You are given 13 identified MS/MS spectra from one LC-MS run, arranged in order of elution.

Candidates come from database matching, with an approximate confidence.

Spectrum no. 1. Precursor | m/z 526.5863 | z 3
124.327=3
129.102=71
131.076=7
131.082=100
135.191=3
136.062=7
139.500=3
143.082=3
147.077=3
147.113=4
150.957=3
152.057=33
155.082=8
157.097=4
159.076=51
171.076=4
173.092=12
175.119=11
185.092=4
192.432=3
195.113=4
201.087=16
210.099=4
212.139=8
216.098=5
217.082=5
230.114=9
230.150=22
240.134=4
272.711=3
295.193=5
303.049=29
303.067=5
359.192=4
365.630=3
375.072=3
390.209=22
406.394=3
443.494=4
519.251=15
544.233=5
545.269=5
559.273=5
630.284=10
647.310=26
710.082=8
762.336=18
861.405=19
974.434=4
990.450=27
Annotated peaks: 131.08: a2, 143.08: AA internal, 159.08: b2, 173.09: AE-CO internal, 175.12: y1, 201.09: AE internal, 212.14: TK-H2O internal, 216.10: SQ internal, 217.08: ES internal, 230.11: b3, 230.15: TK internal, 359.19: ETK internal, 390.21: y3, 519.25: y4, 630.28: y5-NH3, 647.31: y5, 762.34: y6, 861.41: y7, 990.45: y8
First choice: SAAETKEVDQESQR - confident

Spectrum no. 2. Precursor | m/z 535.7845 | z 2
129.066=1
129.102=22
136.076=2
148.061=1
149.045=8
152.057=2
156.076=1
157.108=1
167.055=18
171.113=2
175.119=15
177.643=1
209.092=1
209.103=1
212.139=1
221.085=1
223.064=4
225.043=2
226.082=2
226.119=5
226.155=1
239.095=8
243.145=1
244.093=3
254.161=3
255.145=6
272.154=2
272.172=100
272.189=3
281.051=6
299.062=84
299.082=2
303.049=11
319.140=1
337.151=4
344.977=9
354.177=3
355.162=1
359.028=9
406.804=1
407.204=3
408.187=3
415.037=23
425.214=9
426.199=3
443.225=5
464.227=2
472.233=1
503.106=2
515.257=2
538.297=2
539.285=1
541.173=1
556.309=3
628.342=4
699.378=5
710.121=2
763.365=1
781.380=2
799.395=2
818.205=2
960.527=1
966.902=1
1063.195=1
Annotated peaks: 157.11: y1-H2O, 175.12: y1, 226.08: b2-H2O, 244.09: b2, 254.16: y2-H2O, 255.15: y2-NH3, 272.17: y2, 354.18: b3-H2O, 355.16: b3-NH3, 425.21: b4-H2O, 426.20: b4-NH3, 443.23: b4, 515.26: y4, 538.30: b5-H2O, 539.29: b5-NH3, 556.31: b5, 628.34: y5, 699.38: y6, 781.38: b7-H2O, 799.40: b7
First choice: ENKAIQDPR - confident

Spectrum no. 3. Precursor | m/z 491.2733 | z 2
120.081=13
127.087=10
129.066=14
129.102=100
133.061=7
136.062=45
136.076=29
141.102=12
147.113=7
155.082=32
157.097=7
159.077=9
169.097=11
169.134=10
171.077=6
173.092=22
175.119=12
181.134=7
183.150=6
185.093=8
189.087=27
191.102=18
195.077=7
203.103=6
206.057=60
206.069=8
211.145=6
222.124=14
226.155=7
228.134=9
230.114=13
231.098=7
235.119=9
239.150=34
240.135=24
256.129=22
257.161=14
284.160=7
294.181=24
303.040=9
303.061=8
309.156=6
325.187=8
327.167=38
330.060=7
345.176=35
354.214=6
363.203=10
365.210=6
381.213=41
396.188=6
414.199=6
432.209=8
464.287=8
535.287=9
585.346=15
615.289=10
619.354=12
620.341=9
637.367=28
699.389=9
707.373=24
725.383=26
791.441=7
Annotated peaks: 173.09: y2-H2O, 191.10: y2, 230.11: y3-H2O, 239.15: b2-H2O, 240.14: b2-NH3, 256.13: PGT internal, 257.16: b2, 284.16: PVS internal, 294.18: PPV internal, 327.17: y4-H2O, 345.18: y4, 354.21: b3, 381.21: PPVS internal, 414.20: y5-H2O, 432.21: y5, 535.29: PPVSPG internal, 619.35: b6-H2O, 620.34: b6-NH3, 637.37: b6, 707.37: y8-H2O, 725.38: y8, 791.44: b8
First choice: KQPPVSPGTA - confident

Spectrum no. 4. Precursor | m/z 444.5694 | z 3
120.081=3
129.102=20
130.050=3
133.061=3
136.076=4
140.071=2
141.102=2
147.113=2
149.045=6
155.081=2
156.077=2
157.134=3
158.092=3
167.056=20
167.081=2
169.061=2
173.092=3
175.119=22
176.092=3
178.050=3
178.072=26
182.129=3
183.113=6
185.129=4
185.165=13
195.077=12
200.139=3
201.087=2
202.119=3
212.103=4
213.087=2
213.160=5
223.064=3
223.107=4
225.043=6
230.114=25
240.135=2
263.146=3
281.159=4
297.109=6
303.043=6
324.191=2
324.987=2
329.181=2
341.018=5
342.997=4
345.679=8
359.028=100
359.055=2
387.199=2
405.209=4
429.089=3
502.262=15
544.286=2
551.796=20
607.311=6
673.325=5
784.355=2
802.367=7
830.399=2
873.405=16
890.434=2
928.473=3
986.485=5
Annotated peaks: 158.09: y1-NH3, 175.12: y1, 202.12: a2, 212.10: b2-H2O, 213.09: b2-NH3, 230.11: b2, 281.16: y4²⁺, 329.18: b3, 345.68: y5²⁺, 387.20: y3-H2O, 405.21: y3, 502.26: y8²⁺, 544.29: y4-NH3, 551.80: y9²⁺, 607.31: y10-NH3²⁺, 673.33: y5-NH3, 802.37: y6-NH3, 873.41: y7-NH3, 890.43: y7, 986.49: y8-NH3
First choice: TQVLAEERTER - confident

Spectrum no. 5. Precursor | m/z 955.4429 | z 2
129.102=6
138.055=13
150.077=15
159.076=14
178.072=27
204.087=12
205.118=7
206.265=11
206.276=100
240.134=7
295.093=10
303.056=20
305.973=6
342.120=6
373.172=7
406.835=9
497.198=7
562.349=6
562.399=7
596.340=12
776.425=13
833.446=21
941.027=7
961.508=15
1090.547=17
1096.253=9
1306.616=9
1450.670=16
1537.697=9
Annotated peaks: 159.08: b2, 205.12: y2, 240.13: b3-H2O, 373.17: b4, 776.43: y8, 833.45: y9, 961.51: y10, 1090.55: y11, 1306.62: y13, 1450.67: y15, 1537.70: y16
First choice: ASVDSGSSEEQGGSSRALVS - probable

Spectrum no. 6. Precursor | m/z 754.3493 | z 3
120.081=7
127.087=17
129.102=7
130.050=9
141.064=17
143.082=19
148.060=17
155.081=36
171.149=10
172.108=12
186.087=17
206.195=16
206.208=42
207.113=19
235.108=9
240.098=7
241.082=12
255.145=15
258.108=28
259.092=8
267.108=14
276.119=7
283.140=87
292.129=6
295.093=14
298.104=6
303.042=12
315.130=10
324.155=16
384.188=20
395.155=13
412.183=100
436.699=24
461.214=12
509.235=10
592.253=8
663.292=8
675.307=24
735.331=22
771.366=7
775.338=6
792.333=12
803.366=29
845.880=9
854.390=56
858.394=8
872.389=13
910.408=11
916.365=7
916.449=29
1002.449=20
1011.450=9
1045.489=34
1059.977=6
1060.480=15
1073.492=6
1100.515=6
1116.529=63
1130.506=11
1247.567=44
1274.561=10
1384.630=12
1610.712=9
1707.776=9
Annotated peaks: 130.05: y1-H2O, 143.08: b2, 148.06: y1, 258.11: y2-H2O, 259.09: y2-NH3, 276.12: y2, 283.14: PGQ internal, 315.13: GQE internal, 324.16: EPP internal, 412.18: PGQE internal, 461.21: PPEH internal, 509.24: PGQEP internal, 592.25: PPEHM internal, 663.29: PPEHMA internal, 675.31: y5, 803.37: y6, 845.88: y14-NH3²⁺, 854.39: y14²⁺, 910.41: y15-NH3²⁺, 916.45: y7, 1002.45: y17-H2O²⁺, 1011.45: y17²⁺, 1045.49: y8, 1059.98: y18²⁺, 1116.53: y9, 1247.57: y10, 1384.63: y11, 1610.71: y13, 1707.78: y14
First choice: AAPGQEPPEHMAELQRNEQE - confident

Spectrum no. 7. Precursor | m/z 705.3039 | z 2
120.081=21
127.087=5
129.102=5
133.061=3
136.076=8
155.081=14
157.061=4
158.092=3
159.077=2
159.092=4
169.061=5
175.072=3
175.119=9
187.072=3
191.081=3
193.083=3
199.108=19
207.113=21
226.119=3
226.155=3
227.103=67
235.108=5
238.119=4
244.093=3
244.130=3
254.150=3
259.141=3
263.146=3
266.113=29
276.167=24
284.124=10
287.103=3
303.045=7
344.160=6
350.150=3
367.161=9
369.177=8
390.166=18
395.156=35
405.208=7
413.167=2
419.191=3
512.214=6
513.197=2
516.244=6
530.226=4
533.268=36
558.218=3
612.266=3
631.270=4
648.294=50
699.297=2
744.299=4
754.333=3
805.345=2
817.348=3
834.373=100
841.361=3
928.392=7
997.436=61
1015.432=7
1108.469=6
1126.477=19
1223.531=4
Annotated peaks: 127.09: GP-CO internal, 136.08: immonium Y, 155.08: GP internal, 158.09: y1-NH3, 159.08: a2, 159.09: immonium W, 169.06: b2-H2O, 175.12: y1, 187.07: b2, 199.11: PE-CO internal, 227.10: PE internal, 244.09: DQ internal, 259.14: y2-NH3, 266.11: b3-H2O, 276.17: y2, 284.12: b3, 350.15: YW internal, 390.17: PEY internal, 395.16: b4-H2O, 405.21: y3, 413.17: b4, 516.24: y4-NH3, 533.27: y4, 558.22: b5-H2O, 612.27: y9²⁺, 631.27: y5-NH3, 648.29: y5, 744.30: b6-H2O, 817.35: y6-NH3, 834.37: y6, 997.44: y7, 1108.47: y8-H2O, 1126.48: y8, 1223.53: y9
First choice: EGPEYWDQETR - confident

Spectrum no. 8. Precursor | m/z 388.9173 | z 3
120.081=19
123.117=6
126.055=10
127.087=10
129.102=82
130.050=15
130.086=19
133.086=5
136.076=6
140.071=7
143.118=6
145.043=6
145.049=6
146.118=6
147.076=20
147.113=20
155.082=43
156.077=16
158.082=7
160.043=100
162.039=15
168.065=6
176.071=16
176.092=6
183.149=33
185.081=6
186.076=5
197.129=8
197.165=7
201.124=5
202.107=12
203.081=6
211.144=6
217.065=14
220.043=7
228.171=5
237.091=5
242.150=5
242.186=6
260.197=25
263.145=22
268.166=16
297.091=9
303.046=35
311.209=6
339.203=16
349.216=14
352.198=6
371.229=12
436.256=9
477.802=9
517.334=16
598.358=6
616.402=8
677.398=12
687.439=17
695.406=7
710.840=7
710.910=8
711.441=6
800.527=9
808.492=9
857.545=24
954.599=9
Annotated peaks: 129.10: y1-H2O, 130.09: y1-NH3, 147.11: y1, 183.15: a2, 211.14: b2, 242.15: GLA internal, 242.19: y2-H2O, 260.20: y2, 268.17: PGL internal, 339.20: PGLA internal, 371.23: y3-H2O, 436.26: PPGLA internal, 477.80: y9²⁺, 517.33: y4, 616.40: y5, 687.44: y6, 800.53: y7, 857.55: y8, 954.60: y9
First choice: LPPGLAVKELK - confident

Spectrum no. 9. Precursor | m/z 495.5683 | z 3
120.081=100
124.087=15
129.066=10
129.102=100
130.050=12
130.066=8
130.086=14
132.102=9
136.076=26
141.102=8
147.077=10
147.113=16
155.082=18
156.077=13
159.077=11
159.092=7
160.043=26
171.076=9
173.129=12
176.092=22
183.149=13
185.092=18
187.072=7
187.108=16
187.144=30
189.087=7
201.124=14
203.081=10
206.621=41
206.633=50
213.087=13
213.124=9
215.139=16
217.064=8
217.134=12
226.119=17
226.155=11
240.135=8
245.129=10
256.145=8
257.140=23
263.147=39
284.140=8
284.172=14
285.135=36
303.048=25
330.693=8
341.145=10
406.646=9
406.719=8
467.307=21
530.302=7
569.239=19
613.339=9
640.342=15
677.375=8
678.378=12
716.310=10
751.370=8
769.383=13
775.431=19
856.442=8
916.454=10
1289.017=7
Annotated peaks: 120.08: immonium F, 129.10: y1-H2O, 130.09: y1-NH3, 147.11: y1, 185.09: a2, 213.09: b2, 226.12: PAG internal, 284.17: y2, 341.15: b4, 569.24: b6, 640.34: y6, 716.31: b7, 751.37: y7-H2O, 769.38: y7, 916.45: y8
First choice: DPAGPMFEGADIHK - confident

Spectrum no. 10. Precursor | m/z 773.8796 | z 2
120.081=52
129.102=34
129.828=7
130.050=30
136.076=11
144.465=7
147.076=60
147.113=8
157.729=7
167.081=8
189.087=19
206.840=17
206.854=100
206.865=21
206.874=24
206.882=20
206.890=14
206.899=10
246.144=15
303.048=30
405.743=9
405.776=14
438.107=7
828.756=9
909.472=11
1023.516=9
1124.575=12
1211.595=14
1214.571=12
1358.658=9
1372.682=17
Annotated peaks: 120.08: immonium F, 130.05: y1-NH3, 136.08: immonium Y, 147.08: y1, 189.09: b2, 246.14: y2, 909.47: y8, 1023.52: y9, 1124.58: y10, 1211.60: y11, 1214.57: b11, 1358.66: y12
First choice: STFSTNYRSLGSVQ - confident

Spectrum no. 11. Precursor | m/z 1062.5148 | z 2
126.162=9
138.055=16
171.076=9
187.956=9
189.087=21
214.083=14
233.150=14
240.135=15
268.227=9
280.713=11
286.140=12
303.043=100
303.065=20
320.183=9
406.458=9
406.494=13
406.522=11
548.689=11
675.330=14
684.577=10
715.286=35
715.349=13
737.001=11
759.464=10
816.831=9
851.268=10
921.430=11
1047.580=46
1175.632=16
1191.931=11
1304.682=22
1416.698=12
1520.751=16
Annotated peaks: 233.15: y2, 240.14: b3-H2O, 320.18: y3, 759.46: y7, 1047.58: y11, 1175.63: y12, 1304.68: y13, 1416.70: y14-NH3, 1520.75: y15
First choice: ASVDSGSSEEQGGSSRALVSTL - probable

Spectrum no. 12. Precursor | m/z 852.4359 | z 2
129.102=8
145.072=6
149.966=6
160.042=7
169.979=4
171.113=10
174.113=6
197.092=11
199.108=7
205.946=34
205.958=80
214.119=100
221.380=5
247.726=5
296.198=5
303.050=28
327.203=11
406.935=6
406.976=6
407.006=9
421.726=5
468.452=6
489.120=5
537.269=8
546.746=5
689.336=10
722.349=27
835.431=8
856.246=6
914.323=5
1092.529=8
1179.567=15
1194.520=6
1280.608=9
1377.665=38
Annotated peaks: 129.10: y1-H2O, 171.11: IG internal, 197.09: b2-NH3, 199.11: PT internal, 214.12: b2, 327.20: b3, 537.27: y5, 689.34: y15²⁺, 722.35: y8, 835.43: y9, 1092.53: y12, 1179.57: y13, 1280.61: y14, 1377.67: y15
First choice: VNIPTSGAEIGGAFGGEK - probable

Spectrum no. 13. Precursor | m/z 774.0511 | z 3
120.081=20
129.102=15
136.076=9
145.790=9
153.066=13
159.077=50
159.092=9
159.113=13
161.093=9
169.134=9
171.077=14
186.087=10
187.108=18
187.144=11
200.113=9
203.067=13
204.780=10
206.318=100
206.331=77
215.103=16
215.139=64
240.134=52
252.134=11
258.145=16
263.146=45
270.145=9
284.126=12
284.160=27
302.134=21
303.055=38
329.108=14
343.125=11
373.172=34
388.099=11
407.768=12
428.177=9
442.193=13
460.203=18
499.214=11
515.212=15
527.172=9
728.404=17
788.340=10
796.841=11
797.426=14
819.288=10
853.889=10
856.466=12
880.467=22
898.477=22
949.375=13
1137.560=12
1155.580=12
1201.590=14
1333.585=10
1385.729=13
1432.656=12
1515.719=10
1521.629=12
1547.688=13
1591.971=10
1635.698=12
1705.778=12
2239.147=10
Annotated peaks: 159.08: b2, 215.14: y2, 240.13: b3-H2O, 258.15: b3, 284.13: SVD-H2O internal, 302.13: SVD internal, 373.17: b4, 442.19: b5-H2O, 460.20: b5, 499.21: b6-H2O, 796.84: b17²⁺, 949.38: b10, 1521.63: b16, 1705.78: b18
First choice: ASVDSGSSEEQGGSSRALVSTLVP - probable

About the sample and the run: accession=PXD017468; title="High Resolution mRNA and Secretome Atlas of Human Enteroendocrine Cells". The sample originates from Homo sapiens. Recorded for this sample: material: organoid conditioned medium; treatment: forskolin; dose: 10 µM; time: 24 h secretion after 5 days differentiation; extract: 10 kDa filtrate, endogenous peptides. The enzyme used for digestion was trypsin. Fragmentation by HCD; spectra measured on Q Exactive HF.